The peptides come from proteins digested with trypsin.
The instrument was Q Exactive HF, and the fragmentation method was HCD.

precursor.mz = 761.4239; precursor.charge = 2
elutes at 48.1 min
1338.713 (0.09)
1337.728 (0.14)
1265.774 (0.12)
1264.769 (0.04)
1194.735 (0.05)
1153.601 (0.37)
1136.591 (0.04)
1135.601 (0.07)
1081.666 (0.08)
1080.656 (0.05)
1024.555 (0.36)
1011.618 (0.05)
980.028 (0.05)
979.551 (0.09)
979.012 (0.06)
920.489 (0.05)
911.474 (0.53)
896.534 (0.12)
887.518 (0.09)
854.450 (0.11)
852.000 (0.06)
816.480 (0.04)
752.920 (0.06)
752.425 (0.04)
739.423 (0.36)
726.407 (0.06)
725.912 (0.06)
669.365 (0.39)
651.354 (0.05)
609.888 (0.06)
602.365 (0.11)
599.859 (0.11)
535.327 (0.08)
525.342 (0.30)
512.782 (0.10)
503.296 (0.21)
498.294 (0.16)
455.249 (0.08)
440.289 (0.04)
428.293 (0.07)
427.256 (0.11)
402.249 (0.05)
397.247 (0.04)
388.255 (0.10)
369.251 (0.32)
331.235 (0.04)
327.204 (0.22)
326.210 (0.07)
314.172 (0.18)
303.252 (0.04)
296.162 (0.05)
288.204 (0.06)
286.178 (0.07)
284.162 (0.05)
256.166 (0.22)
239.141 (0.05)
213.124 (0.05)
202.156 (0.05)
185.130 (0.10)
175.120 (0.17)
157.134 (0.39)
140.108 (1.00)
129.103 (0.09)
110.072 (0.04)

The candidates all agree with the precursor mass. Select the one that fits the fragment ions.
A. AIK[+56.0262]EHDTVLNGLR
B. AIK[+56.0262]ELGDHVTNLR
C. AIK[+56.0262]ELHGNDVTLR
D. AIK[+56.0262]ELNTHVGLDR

Answer B: AIK[+56.0262]ELGDHVTNLR.

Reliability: 90%
Peak assignments: 110.072 (imm. H), 157.134 (a2+), 175.120 (y1+), 185.130 (b2+), 286.178 (internal-K[+56.0262]E-CO), 288.204 (y2+), 296.162 (internal-K[+56.0262]E-H2O), 314.172 (internal-K[+56.0262]E), 369.251 (b3+), 402.249 (y3+), 427.256 (internal-IK[+56.0262]E), 498.294 (b4+), 503.296 (y4+), 512.782 (y9++), 602.365 (y5+), 669.365 (y11++), 725.912 (y12++), 726.407 (y12++ isotope), 739.423 (y6+), 752.425 (prec-H2O++), 752.920 (prec-H2O++ isotope), 854.450 (y7+), 911.474 (y8+), 920.489 (b8+), 1024.555 (y9+), 1153.601 (y10+), 1337.728 (y11+)